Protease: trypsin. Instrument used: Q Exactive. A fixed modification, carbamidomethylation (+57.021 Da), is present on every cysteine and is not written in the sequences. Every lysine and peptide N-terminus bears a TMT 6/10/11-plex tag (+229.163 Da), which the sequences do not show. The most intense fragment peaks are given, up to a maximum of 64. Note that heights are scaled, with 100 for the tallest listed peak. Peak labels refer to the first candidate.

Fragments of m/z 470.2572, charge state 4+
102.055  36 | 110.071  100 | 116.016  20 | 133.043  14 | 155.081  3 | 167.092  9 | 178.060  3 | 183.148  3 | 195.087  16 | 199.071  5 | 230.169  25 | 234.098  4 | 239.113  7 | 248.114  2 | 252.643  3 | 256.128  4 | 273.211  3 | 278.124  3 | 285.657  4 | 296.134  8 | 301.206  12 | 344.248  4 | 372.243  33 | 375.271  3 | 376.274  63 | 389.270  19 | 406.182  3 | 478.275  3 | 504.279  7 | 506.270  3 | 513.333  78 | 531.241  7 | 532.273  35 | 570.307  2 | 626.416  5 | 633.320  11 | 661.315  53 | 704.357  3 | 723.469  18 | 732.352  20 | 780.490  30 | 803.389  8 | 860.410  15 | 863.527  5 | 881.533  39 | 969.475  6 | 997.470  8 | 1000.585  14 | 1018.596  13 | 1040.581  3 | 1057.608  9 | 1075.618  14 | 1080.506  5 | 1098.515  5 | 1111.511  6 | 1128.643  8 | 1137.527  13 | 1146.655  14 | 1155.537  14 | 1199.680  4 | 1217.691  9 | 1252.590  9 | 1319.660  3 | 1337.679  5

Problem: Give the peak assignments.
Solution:
| m/z | ion |
|---|---|
| 376.274 | y1 +K |
| 513.333 | y2 +H |
| 626.416 | y3 +L |
| 723.469 | y4 +P |
| 780.490 | y5 +G |
| 881.533 | y6 +T |
| 1018.596 | y7 +H |
| 1075.618 | y8 +G |
| 1146.655 | y9 +A |
| 1217.691 | y10 +A |
| 301.206 | b1 +A |
| 372.243 | b2 +A |
| 532.273 | b3 +C |
| 661.315 | b4 +E |
| 732.352 | b5 +A |
| 803.389 | b6 +A |
| 860.410 | b7 +G |
| 997.470 | b8 +H |
| 1098.515 | b9 +T |
| 1155.537 | b10 +G |
| 1252.590 | b11 +P |
| 863.527 | y6-H2O |
| 1000.585 | y7-H2O |
| 1057.608 | y8-H2O |
| 1128.643 | y9-H2O |
| 1199.680 | y10-H2O |
| 1080.506 | b9-H2O |
| 1137.527 | b10-H2O |
| 273.211 | a1 |
| 344.248 | a2 |
| 504.279 | a3 |
| 633.320 | a4 |
| 704.357 | a5 |
| 969.475 | a8 |
| 155.081 | GP internal |
| 167.092 | GH-CO internal |
| 195.087 | GH internal |
| 239.113 | HT internal |
| 256.128 | TGP internal |
| 278.124 | GHT-H2O internal |
| 296.134 | GHT internal |
| 102.055 | E immonium |
| 110.071 | H immonium |
| 133.043 | C(cam) immonium |
| 230.169 | cleaved tag |

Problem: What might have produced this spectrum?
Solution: AACEAAGHTGPLHK - 99%

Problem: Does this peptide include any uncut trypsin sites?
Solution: None.

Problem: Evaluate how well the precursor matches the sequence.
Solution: The deviation from the calculated m/z of 470.2569 is +0.7 ppm.

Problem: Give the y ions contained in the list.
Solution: y1, y2, y3, y4, y5, y6, y7, y8, y9 and y10.

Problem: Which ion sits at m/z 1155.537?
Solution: m/z 1155.537 is labelled b10, which refers to the first 10 residues (AACEAAGHTG), charge 1+.